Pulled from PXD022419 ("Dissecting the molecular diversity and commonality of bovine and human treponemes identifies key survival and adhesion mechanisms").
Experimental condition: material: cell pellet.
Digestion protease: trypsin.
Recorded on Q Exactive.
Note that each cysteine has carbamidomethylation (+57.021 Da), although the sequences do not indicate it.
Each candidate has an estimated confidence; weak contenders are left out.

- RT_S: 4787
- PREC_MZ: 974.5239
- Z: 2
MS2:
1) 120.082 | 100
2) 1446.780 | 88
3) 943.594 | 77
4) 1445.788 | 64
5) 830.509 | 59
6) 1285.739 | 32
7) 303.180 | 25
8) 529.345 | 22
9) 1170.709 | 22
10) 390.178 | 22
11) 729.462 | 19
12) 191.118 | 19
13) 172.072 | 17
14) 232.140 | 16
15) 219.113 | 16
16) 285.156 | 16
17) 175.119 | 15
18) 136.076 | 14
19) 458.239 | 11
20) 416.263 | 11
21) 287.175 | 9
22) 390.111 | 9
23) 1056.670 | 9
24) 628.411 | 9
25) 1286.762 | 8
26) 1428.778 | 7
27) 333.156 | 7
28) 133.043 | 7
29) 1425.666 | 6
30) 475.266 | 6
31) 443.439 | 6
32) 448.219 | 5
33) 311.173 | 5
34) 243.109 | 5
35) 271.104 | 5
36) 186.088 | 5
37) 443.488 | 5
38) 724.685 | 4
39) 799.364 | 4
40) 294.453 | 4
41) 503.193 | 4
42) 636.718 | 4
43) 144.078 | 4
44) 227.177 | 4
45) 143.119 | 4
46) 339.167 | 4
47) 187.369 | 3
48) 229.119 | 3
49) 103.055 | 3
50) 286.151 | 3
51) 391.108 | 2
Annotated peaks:
120.082 → immonium F
133.043 → immonium C(cam)
144.078 → int. NG-CO
172.072 → int. NG
175.119 → y1
186.088 → int. AN
191.118 → a2
219.113 → b2
227.177 → int. LL
232.140 → y2
243.109 → int. ANG
285.156 → int. NGI
286.151 → y3-NH3
303.180 → y3
333.156 → b3
390.178 → b4
416.263 → y4
503.193 → int. ICDN
529.345 → y5
628.411 → y6
729.462 → y7
830.509 → y8
943.594 → y9
1056.670 → y10
1170.709 → y11
1285.739 → y12
1445.788 → y13
1446.780 → y13 isotope
ID: FANGICDNLLTTVLLAGR, 0.99
Elemental formula: C85H142N24O26S
Calculated monoisotopic mass: 1947.0248 Da
Explained intensity: 84%
Bonds covered: 16 of 17
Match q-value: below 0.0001